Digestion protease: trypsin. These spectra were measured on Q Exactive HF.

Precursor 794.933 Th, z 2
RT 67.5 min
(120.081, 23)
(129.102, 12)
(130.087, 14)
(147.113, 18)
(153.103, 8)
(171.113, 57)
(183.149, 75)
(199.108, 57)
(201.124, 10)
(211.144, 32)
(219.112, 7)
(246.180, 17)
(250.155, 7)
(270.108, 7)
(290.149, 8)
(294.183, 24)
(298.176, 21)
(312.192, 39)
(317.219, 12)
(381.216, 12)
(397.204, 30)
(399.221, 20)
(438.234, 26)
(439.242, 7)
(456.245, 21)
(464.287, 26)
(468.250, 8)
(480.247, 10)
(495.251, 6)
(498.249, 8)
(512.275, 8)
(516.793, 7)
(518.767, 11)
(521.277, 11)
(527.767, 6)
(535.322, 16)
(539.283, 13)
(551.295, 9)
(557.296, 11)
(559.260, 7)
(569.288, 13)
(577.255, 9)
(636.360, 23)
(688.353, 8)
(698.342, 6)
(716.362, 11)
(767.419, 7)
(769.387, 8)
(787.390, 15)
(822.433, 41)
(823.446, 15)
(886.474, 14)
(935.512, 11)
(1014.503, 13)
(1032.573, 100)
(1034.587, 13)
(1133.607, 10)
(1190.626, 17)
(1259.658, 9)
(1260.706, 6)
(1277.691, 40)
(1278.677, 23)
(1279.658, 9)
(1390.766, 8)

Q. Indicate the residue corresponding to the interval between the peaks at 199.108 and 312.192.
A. Subtraction gives 113.084, which matches the residue mass of leucine or isoleucine (L/I) (113.084).

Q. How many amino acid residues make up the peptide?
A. 16 residues.

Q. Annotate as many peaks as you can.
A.
147.113,y1 +K
246.180,y2 +V
317.219,y3 +A
464.287,y4 +F
535.322,y5 +A
636.360,y6 +T
822.433,y8 +GE
935.512,y9 +I
1032.573,y10 +P
516.793,y10++
1133.607,y11 +T
1190.626,y12 +G
1277.691,y13 +S
1390.766,y14 +I
199.108,b2 +TP
312.192,b3 +I
399.221,b4 +S
456.245,b5 +G
557.296,b6 +T
767.419,b8 +PI
129.102,y1-H2O
130.087,y1-NH3
1259.658,y13-H2O
294.183,b3-H2O
381.216,b4-H2O
438.234,b5-H2O
539.283,b6-H2O
171.113,a2
183.149,PI-CO internal
201.124,IS internal
211.144,PI internal
219.112,AF internal
290.149,AFA internal
298.176,PIS internal
397.204,PIGE internal
569.288,PIGETA internal
120.081,immonium F

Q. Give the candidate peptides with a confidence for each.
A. TPISGTPIGETAFAVK
P(correct): 0.99
Other candidates: -

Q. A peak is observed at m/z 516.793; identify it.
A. What appears at m/z 516.793 is y10++, namely the last 10 residues (PIGETAFAVK), charge 2+.

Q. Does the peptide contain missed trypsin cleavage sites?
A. Zero missed sites.